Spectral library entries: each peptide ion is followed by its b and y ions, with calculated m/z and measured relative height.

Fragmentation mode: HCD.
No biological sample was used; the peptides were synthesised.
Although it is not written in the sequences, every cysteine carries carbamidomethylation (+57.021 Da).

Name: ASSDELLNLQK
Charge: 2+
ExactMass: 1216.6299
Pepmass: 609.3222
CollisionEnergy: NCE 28
mzs: [147.113,159.076,246.108,275.171,361.135,364.737,388.255,429.258,486.772,490.178,502.298,530.288,573.804,603.262,615.382,716.346,728.466,830.389,857.509,943.473,972.536,1059.568,1071.532,1146.600]
intensities: [27.3,43.7,1.3,21.5,15.1,0.3,24.7,0.7,1.9,13.9,82.9,9.5,7.5,13.0,100.0,7.0,73.9,3.7,47.2,5.0,43.9,70.8,2.1,7.8]
ann: ["y1","b2","b3","y2","b4","y6++","y3","y7++","y8++","b5","y4","y9++","y10++","b6","y5","b7","y6","b8","y7","b9","y8","y9","b10","y10"]

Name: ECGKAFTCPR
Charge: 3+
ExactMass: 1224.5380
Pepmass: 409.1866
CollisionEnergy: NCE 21
mzs: [136.589,175.119,216.605,267.129,272.172,290.081,340.663,376.181,432.202,440.229,468.740,533.250,548.755,680.318,693.302,751.356]
intensities: [4.5,5.8,5.7,17.7,65.1,3.4,3.8,1.2,59.5,8.0,100.0,76.5,22.2,9.6,1.1,15.5]
ann: ["y2++","y1","y3++","y4++","y2","b2","y5++","y6++","y3","y7++","y8++","y4","y9++","y5","b6","y6"]

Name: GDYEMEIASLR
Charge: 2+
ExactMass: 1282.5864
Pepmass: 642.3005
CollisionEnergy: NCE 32
mzs: [173.056,175.119,288.203,336.119,375.235,446.272,465.162,556.276,559.356,596.202,688.399,725.245,819.439,948.482,1111.545]
intensities: [3.8,16.2,7.5,16.4,21.0,42.8,7.6,1.4,46.5,2.7,65.1,2.0,100.0,46.7,7.2]
ann: ["b2","y1","y2","b3","y3","y4","b4","y9++","y5","b5","y6","b6","y7","y8","y9"]